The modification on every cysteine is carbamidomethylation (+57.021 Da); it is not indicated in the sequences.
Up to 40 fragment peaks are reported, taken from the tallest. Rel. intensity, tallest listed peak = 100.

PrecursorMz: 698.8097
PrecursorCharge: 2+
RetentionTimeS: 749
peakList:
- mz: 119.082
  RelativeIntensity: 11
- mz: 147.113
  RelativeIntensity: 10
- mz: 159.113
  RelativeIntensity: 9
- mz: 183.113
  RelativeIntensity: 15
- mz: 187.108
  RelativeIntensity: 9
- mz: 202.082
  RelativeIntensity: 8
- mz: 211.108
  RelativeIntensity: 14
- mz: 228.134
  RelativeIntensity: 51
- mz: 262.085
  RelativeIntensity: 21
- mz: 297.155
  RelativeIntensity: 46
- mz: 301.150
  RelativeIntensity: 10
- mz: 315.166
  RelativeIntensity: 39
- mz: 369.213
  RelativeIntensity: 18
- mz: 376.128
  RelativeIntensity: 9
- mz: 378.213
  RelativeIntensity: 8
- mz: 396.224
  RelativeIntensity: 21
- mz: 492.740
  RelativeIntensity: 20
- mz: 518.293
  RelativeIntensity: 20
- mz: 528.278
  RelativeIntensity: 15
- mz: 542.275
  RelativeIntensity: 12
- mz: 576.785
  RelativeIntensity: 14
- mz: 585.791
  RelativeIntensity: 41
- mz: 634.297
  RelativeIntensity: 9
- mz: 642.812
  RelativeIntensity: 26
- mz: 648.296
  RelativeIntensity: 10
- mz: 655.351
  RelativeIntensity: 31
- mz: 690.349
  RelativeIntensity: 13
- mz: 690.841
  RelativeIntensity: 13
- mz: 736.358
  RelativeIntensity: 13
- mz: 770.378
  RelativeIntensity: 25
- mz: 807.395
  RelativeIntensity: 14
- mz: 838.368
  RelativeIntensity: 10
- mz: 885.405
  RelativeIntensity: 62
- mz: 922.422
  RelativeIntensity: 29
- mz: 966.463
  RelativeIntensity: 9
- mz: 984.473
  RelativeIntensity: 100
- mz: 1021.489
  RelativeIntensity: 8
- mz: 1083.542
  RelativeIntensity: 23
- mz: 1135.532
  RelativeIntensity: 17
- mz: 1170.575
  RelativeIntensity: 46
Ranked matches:
#1 TCNVDATTGSSQR: probable, 90%
Modified residues: only the fixed ones
Calculated mass: 1395.6049 Da
Mass error: -0.0 ppm
Intensity explained: 13%
Backbone bonds with an ion: 5 of 12
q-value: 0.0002
Protein's organism: Phaffia rhodozyma
Precursor neutral mass: 1395.605 Da
Stretches of unproven order: T1-C2, T7-R13
Peak labels: 262.085 b2 | 376.128 b3 | 736.358 y7 | 807.395 y8 | 922.422 y9 | 1021.489 y10 | 1135.532 y11

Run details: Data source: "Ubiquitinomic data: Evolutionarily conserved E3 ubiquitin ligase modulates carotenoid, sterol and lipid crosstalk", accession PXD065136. organism=Phaffia rhodozyma. The sample was digested using trypsin. Precursors were fragmented using HCD; instrument: Q Exactive HF-X.